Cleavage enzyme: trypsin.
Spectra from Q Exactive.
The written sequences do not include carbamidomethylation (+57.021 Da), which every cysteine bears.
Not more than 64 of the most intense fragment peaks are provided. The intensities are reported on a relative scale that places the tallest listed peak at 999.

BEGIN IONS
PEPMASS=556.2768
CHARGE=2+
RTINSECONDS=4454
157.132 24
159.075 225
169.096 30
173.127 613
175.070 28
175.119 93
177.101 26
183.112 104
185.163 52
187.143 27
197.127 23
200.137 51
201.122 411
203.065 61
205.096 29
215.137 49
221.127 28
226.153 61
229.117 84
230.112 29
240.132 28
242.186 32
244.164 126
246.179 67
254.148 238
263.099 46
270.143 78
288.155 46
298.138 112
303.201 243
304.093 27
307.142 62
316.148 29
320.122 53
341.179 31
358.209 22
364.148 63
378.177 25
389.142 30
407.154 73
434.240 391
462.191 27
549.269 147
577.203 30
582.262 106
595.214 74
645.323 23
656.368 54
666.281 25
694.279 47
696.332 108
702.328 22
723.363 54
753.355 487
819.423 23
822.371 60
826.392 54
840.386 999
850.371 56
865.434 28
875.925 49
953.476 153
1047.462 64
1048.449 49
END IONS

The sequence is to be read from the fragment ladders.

Taking the precursor at m/z 556.2768 with its charge of 2+, we get a neutral mass of 1110.539 Da.

y ions: C-terminus first, starting mass water plus a proton (19.018):
y2 246.179: +227.161 = tentatively K + V, order unknown
y3 303.201: +57.022 = G
y4 434.240: +131.039 = M
y5 549.269: +115.029 = D
y6 696.332: +147.063 = F
y7 753.355: +57.023 = G
y8 840.386: +87.031 = S
y9 953.476: +113.090 = L/I
Last y ion to MH+: 158.07 = tentatively A + S, or G + T, order unknown

Putting the steps together: [158.07 Da]LSGFDMG[227.161 Da]. This is not a full sequence. Mass does not tell L from I, so L stands for either.

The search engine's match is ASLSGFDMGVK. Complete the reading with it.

158.07 = AS (calculated 158.069)
227.161 = VK (calculated 227.163)
Whole peptide: calculated 1110.538 Da, measured 1110.539.

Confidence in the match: confident
Explained peaks: b2 at 159.075 | internal SL-CO at 173.127 | internal GF-CO at 177.101 | internal SL-H2O at 183.112 | internal SL at 201.122 | internal GF at 205.096 | a3 at 244.164 | y2 at 246.179 | b3-H2O at 254.148 | internal FD at 263.099 | internal SLS-H2O at 270.143 | internal SLS at 288.155 | y3 at 303.201 | internal DMG at 304.093 | internal GFD at 320.122 | b4-H2O at 341.179 | internal SGFD at 407.154 | y4 at 434.240 | y5 at 549.269 | y6 at 696.332 | y7 at 753.355 | y8-H2O at 822.371 | y8 at 840.386 | y9 at 953.476